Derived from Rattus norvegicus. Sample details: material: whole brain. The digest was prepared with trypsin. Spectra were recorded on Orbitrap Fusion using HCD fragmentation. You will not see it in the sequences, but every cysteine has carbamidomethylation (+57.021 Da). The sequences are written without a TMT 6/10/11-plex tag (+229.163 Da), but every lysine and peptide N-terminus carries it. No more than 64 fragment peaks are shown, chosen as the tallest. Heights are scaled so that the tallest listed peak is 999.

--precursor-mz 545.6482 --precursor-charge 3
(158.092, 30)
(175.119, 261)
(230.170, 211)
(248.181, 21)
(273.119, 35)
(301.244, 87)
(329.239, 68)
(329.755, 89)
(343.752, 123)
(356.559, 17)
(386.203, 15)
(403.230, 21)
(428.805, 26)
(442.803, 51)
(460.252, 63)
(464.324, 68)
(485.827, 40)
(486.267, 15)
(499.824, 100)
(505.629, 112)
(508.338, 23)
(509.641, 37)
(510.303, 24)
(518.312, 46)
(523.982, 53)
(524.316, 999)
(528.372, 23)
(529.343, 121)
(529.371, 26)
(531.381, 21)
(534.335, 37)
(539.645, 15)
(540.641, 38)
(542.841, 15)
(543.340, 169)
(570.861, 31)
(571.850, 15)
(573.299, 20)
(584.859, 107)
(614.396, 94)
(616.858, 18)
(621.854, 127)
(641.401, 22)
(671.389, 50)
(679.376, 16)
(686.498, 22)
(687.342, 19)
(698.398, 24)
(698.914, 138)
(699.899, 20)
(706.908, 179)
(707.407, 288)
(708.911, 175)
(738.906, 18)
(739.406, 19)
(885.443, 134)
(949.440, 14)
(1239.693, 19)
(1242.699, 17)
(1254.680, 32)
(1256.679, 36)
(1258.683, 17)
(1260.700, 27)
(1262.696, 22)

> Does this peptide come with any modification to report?
The answer is yes: oxidation on M7.

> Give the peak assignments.
* 175.119 = y1 +R
* 403.230 = y3 +ID
* 949.440 = y8
* 329.239 = b1 +V
* 686.498 = b2 +K
* 343.752 = b2++
* 442.803 = b4++ +PT
* 499.824 = b5++ +N
* 543.340 = b6++ +S
* 616.858 = b7++ +M[+15.9949]
* 158.092 = y1-NH3
* 273.119 = y2-NH3
* 386.203 = y3-NH3
* 486.267 = y4-CH4SO
* 573.299 = y5-CH4SO
* 687.342 = y6-CH4SO
* 885.443 = y8-CH4SO
* 1242.699 = y9-CH4SO
* 534.335 = b6-H2O++
* 301.244 = a1
* 524.316 = precursor-CH4SO+++
* 539.645 = precursor-H2O+++
* 230.170 = cleaved tag

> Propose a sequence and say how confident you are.
VKPTNSM[+15.9949]IDR
ID confidence: very high, 99%

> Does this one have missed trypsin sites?
None were missed.

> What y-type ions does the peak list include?
y1, y3 and y8.

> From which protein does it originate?
Neural cell adhesion molecule L1 (L1cam, Q05695), residues 228 to 237 (not unique: other genes encoding it, 1).

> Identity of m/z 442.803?
m/z 442.803 is b4++: the first 4 residues (VKPT), charge 2+.